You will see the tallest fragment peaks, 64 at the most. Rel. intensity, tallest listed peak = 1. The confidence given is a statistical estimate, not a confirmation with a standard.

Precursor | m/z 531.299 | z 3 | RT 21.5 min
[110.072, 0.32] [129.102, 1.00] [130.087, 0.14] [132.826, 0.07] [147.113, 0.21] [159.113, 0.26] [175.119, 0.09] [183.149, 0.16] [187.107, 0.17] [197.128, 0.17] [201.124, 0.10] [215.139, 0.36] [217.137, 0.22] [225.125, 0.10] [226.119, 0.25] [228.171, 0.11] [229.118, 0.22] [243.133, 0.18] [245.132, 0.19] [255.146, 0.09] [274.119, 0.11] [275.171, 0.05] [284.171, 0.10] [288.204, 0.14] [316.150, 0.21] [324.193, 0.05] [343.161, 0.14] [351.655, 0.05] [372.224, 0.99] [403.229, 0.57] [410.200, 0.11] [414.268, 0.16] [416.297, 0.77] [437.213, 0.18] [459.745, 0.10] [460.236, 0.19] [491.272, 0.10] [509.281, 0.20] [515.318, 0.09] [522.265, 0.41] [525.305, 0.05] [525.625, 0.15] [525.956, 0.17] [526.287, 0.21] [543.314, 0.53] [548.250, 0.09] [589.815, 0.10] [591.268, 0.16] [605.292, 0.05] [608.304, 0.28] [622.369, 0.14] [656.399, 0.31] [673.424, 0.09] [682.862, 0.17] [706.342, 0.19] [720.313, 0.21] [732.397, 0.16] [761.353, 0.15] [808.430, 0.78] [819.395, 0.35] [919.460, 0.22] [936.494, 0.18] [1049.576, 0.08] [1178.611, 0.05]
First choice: KVSVELQGELHPQK (99%)
Elemental formula: C70H118N20O22
Intensity explained: 64%
Taxon: Psylliodes chrysocephalus
Annotated peaks: 147.113 [y1 +K], 275.171 [y2 +Q], 372.224 [y3 +P], 509.281 [y4 +H], 255.146 [y4^2+], 622.369 [y5 +L], 808.430 [y7 +GE], 936.494 [y8 +Q], 1049.576 [y9 +L], 1178.611 [y10 +E], 589.815 [y10^2+], 682.862 [y12^2+ +SV], 732.397 [y13^2+ +V], 228.171 [b2 +KV], 414.268 [b4 +SV], 543.314 [b5 +E], 656.399 [b6 +L], 129.102 [y1-H2O], 130.087 [y1-NH3], 491.272 [y4-H2O], 919.460 [y8-NH3], 459.745 [y8-H2O^2+], 460.236 [y8-NH3^2+], 526.287 [b5-NH3], 515.318 [a5], 525.625 [precursor-NH3^3+], 159.113 [int VS-CO], 187.107 [int VS], 201.124 [int VE-CO], 215.139 [int EL-CO], 225.125 [int EL-H2O], 226.119 [int PQ], 229.118 [int VE], 243.133 [int EL], 316.150 [int SVE], 437.213 [int GELH], 110.072 [imm(H)], 525.956 [precursor-NH3^3+ isotope]

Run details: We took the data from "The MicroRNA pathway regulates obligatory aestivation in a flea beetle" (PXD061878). Sample source (organism): Psylliodes chrysocephalus. Cleaved with trypsin. The spectra come from Q Exactive, and fragmentation was by HCD.